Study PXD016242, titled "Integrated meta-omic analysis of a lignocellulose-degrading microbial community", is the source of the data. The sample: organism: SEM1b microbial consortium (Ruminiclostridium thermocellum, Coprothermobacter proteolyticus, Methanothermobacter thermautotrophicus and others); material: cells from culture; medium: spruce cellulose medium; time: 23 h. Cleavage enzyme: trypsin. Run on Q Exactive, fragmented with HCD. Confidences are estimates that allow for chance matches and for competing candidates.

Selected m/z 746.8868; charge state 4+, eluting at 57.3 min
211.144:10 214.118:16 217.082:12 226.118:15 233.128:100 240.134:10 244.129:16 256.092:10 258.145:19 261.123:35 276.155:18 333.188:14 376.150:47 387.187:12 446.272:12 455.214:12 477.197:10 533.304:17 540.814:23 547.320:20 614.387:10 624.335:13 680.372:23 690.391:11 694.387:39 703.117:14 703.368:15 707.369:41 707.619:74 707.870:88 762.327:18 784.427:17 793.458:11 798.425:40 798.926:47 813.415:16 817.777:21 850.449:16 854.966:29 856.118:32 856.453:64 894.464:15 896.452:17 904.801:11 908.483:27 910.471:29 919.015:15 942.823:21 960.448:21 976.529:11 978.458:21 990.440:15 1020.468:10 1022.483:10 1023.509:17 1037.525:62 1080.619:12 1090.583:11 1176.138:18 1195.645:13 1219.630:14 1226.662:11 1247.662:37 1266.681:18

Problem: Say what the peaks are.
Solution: 258.145 is y2-H2O; 276.155 is y2; 376.150 is internal PYD; 387.187 is internal DTGL; 477.197 is internal TPYD; 540.814 is y8²⁺; 614.387 is y5; 690.391 is y11²⁺; 707.369 is y24⁴⁺; 707.619 is y24⁴⁺+i; 707.870 is y24⁴⁺+2i; 798.425 is y13²⁺; 798.926 is y13²⁺+i; 817.777 is y21³⁺; 854.966 is y14²⁺; 856.118 is y22³⁺; 856.453 is y22³⁺+i; 910.471 is y23³⁺; 919.015 is y15²⁺; 942.823 is y24³⁺; 976.529 is y16²⁺; 1080.619 is y8; 1090.583 is y18²⁺; 1195.645 is y9; 1266.681 is y10

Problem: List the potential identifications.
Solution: GTPYDTGLDLDKLSEIADYFRPLKEK (confidence 0.99)